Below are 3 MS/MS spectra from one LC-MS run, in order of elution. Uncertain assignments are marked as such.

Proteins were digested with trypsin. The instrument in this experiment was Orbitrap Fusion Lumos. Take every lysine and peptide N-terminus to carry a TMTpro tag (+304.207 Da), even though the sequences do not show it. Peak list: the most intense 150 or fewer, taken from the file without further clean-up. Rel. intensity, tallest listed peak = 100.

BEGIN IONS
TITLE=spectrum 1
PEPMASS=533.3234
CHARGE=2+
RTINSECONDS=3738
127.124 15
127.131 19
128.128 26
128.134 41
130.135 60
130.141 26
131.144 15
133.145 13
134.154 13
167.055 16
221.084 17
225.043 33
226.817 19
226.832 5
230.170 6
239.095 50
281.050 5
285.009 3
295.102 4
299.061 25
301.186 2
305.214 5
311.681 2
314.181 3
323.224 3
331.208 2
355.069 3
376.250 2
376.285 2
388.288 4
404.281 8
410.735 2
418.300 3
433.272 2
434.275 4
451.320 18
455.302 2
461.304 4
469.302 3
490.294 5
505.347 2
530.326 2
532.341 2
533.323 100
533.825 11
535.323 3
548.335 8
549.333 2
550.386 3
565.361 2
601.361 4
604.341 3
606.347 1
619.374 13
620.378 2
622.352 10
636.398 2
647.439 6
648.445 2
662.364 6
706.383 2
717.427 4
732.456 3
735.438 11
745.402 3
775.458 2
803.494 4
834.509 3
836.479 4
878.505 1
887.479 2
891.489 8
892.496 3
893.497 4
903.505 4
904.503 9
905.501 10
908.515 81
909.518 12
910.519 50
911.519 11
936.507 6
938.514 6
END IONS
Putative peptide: LGM[Oxidation]LVGR
Probability: 45%
Peak identities:
533.323,precursor++
130.135,tag reporter
128.134,tag reporter
130.141,tag reporter
128.128,tag reporter
127.131,tag reporter
127.124,tag reporter
131.144,tag reporter
133.145,tag reporter
134.154,tag reporter
533.825,precursor++ 13C
735.438,b4
622.352,b3
305.214,cleaved tag
717.427,b4-H2O
418.300,b1
314.181,y3-NH3
604.341,b3-H2O
834.509,b5
331.208,y3

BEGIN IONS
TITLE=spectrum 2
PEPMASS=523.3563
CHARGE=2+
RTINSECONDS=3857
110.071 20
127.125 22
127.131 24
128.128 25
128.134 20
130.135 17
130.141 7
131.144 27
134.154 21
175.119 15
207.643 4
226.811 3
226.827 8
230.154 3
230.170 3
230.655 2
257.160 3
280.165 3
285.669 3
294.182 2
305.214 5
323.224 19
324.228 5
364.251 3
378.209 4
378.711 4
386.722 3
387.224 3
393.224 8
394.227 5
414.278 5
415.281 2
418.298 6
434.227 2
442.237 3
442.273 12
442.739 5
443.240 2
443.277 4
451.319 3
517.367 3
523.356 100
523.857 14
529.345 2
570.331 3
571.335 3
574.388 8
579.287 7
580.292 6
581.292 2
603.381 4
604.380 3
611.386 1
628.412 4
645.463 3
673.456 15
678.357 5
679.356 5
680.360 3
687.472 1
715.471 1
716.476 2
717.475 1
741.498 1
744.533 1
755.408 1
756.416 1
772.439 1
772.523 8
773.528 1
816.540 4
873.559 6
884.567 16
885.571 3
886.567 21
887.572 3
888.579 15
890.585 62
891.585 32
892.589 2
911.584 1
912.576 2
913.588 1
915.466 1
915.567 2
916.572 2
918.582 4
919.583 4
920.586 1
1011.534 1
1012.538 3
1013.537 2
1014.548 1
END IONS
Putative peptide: LVGVVVR
Probability: 85%
Precursor error: +0.0 ppm
Peak identities:
523.356,precursor++
131.144,tag reporter
128.128,tag reporter
127.131,tag reporter
127.125,tag reporter
134.154,tag reporter
128.134,tag reporter
130.135,tag reporter
673.456,b4
175.119,y1
523.857,precursor++ 13C
772.523,b5
574.388,b3
130.141,tag reporter
418.298,b1
305.214,cleaved tag
628.412,y6
257.160,y2-NH3
645.463,a4
517.367,b2
529.345,y5
611.386,y6-NH3
773.528,b5 13C
744.533,a5

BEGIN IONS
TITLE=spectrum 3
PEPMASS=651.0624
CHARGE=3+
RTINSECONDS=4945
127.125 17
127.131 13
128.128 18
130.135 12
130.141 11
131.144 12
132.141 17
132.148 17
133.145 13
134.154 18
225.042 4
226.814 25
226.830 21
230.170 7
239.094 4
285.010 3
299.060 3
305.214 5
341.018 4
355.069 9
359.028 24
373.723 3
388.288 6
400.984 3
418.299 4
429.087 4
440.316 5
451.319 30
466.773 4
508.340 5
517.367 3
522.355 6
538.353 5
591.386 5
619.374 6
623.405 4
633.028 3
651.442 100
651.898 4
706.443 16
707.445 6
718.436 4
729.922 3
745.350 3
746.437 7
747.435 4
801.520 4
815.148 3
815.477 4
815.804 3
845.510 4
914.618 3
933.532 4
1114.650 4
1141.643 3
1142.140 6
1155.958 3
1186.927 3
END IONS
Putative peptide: VLNDVSLSLPTGK
Probability: 90%
Precursor error: +0.4 ppm
Peak identities:
451.319,y1
134.154,tag reporter
128.128,tag reporter
132.148,tag reporter
132.141,tag reporter
127.125,tag reporter
706.443,y4
133.145,tag reporter
127.131,tag reporter
131.144,tag reporter
130.135,tag reporter
130.141,tag reporter
746.437,b4
707.445,y4 13C
305.214,cleaved tag
508.340,y2
1114.650,b8-H2O
801.520,y5-H2O
747.435,b4 13C
845.510,b5
517.367,b2